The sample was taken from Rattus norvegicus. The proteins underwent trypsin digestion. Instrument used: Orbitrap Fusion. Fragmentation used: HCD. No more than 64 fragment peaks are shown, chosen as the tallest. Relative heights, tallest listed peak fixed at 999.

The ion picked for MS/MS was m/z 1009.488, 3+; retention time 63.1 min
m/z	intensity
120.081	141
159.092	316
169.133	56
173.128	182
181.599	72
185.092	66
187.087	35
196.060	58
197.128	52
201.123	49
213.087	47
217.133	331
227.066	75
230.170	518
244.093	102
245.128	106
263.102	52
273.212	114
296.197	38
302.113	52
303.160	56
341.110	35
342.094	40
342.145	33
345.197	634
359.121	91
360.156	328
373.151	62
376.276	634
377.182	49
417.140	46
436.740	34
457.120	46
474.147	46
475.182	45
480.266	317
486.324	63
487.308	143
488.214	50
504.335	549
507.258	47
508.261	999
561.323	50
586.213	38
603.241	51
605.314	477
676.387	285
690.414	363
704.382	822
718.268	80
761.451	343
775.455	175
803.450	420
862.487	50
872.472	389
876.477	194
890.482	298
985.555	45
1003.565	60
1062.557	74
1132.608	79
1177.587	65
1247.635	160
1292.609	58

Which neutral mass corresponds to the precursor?
That works out to 3025.442 Da: (m/z − 1.00728) × 3.

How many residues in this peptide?
21 residues in total.

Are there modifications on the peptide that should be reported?
Yes, the peptide has a TMT 6/10/11-plex tag on the N-terminus and a TMT 6/10/11-plex tag on K21.

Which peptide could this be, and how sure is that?
(tmt)-DYPVVSIEDPFDQDDWDAWQK(tmt)
Probability: 99%

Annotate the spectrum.
y1 376.276, y2 504.335, y3 690.414, y4 761.451, y5 876.477, y6 1062.557, y7 1177.587, y8 1292.609, b1 345.197, b2 508.261, b3 605.314, b4 704.382, b5 803.450, b6 890.482, b7 1003.565, b8 1132.608, b9 1247.635, y2-H2O 486.324, y2-NH3 487.308, b6-H2O 872.472, b7-H2O 985.555, a2 480.266, a4 676.387, a5 775.455, a6 862.487, int(PV-CO) 169.133, int(SI-CO) 173.128, int(DP-CO) 185.092, int(PV) 197.128, int(SI) 201.123, int(DP) 213.087, int(PF-CO) 217.133, int(DQ) 244.093, int(PF) 245.128, int(FD) 263.102, int(PVV) 296.197, int(DW) 302.113, int(DQD) 359.121, int(DPF) 360.156, int(WDA) 373.151, int(DDW) 417.140, int(DQDD) 474.147, int(DPFD) 475.182, int(PFDQ) 488.214, int(PFDQD) 603.241, int(PFDQDD) 718.268, immonium F 120.081, immonium W 159.092, intact tag 230.170

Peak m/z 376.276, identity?
The m/z 376.276 peak is y1, meaning the last residue (K), charge 1+.

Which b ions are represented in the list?
b1, b2, b3, b4, b5, b6, b7, b8 and b9.

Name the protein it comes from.
Alpha-enolase (Eno1, P04764), residues 286 to 306; number of other genes with the same peptide: 2.

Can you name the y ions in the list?
y1, y2, y3, y4, y5, y6, y7 and y8.